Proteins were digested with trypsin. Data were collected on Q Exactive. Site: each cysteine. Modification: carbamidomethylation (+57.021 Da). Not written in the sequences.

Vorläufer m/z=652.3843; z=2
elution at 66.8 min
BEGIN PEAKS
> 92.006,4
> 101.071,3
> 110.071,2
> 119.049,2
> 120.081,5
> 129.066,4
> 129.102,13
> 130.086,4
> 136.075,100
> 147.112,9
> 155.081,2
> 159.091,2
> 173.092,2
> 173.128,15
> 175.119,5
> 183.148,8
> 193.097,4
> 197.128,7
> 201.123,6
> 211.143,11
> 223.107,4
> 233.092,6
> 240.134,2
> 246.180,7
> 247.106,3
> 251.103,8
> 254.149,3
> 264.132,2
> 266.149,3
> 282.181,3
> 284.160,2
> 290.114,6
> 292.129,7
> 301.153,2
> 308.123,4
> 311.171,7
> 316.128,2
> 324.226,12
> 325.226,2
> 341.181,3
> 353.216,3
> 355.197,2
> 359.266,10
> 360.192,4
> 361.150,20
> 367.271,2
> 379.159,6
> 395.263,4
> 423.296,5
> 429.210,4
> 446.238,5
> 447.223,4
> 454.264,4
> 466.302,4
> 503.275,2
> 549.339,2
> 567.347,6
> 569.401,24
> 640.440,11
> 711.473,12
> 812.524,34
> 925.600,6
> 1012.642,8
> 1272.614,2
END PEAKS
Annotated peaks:
147.11 → y1
246.18 → y2
359.27 → y3
569.40 → y5
640.44 → y6
711.47 → y7
812.52 → y8
925.60 → y9
1012.64 → y10
129.07 → b2
292.13 → b3
379.16 → b4
129.10 → y1-H2O
130.09 → y1-NH3
361.15 → b4-H2O
101.07 → a2
264.13 → a3
155.08 → int. TA-H2O
173.09 → int. TA
173.13 → int. SI-CO
183.15 → int. PI-CO
201.12 → int. SI
211.14 → int. PI
223.11 → int. YS-CO
233.09 → int. YS-H2O
240.13 → int. AAP
251.10 → int. YS
282.18 → int. API
290.11 → int. GYS-H2O
308.12 → int. GYS
324.23 → int. PII
341.18 → int. TAAP
353.22 → int. AAPI
395.26 → int. APII
423.30 → int. PIIV
136.08 → Imm-Y
ID: AGYSITAAPIIVK [high]
Modified residues: none | Chemical formula: C61H102N14O17 | Calculated monoisotopic mass: 1302.7547 Da | Mass error: -0.5 ppm | Matched intensity: 80% | Backbone bonds with an ion: 10 of 12 | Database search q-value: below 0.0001 | Observed mass: 1302.754 Da | Order not fixed by the main ion series: A1-G2, P9-I10